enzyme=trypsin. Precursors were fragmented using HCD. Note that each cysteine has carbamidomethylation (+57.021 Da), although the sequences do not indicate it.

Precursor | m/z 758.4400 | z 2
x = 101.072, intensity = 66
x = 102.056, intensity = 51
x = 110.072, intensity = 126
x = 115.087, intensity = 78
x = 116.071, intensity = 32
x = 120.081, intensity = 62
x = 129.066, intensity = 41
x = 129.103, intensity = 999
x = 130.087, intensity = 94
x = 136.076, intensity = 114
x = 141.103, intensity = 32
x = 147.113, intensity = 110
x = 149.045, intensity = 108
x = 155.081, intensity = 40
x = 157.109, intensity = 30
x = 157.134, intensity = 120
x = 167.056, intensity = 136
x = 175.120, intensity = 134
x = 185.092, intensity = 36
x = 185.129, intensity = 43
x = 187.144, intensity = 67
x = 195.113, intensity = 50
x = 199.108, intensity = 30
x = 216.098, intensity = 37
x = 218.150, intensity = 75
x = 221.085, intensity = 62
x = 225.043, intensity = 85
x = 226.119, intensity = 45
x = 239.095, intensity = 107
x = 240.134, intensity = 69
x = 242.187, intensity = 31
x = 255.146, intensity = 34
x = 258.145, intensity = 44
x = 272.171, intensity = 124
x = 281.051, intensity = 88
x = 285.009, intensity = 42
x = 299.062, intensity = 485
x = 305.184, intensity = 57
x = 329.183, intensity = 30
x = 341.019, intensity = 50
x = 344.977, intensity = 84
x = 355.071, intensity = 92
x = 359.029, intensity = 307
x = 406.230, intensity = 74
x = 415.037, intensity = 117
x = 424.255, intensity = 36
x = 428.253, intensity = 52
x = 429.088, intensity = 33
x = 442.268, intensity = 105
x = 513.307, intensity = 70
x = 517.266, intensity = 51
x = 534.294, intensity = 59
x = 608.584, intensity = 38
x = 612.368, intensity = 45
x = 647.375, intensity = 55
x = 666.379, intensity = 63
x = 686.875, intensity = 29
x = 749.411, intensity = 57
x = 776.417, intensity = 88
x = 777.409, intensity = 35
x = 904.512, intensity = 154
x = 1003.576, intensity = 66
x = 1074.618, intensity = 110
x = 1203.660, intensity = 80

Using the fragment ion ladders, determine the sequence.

The precursor, m/z 758.4400 with charge state 2+, has neutral mass 1514.865 Da.

We read the y series from the C-terminus, starting from water plus a proton (19.018):
y1 147.113: +128.095 = K
y2 218.150: +71.037 = A
y3 305.184: +87.034 = S
y4 406.230: +101.046 = T
y5 534.294: +128.064 = Q
y6 647.375: +113.081 = L/I
y7 776.417: +129.042 = E
y8 904.512: +128.095 = K
y9 1003.576: +99.064 = V
y10 1074.618: +71.042 = A
y11 1203.660: +129.042 = E
Intact peptide (MH+) less the final y ion: 312.21 = maybe R + R

Here is the b series, read from the N-terminus and starting from a proton (1.007):
b2 185.129: +184.122 = maybe A + L/I; order not shown
b4 442.268: +257.139 = maybe E + K, or R + T; order not shown
b5 513.307: +71.039 = A
b6 612.368: +99.061 = V

Across the two ladders, b 185.129 to the complement of y 1203.660: 128.09 = K

Combined: [184.122 Da]KEAVKELQTSAK. These steps give only the mass of each gap. L = Leu or Ile.

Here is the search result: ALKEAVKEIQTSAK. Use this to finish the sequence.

The gap of 184.122 is AL, calculated 184.121.
The peptide's calculated mass is 1514.867 Da.

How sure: near certain, 99%
Ion assignments: 147.113 = y1, 218.150 = y2, 305.184 = y3, 406.230 = y4, 534.294 = y5, 647.375 = y6, 776.417 = y7, 904.512 = y8, 1003.576 = y9, 1074.618 = y10, 1203.660 = y11, 666.379 = y12^2, 185.129 = b2, 442.268 = b4, 513.307 = b5, 612.368 = b6, 129.103 = y1-18, 130.087 = y1-17, 517.266 = y5-17, 424.255 = b4-18, 157.134 = a2, 329.183 = internal KEA, 428.253 = internal KEAV, 101.072 = Q immonium, 102.056 = E immonium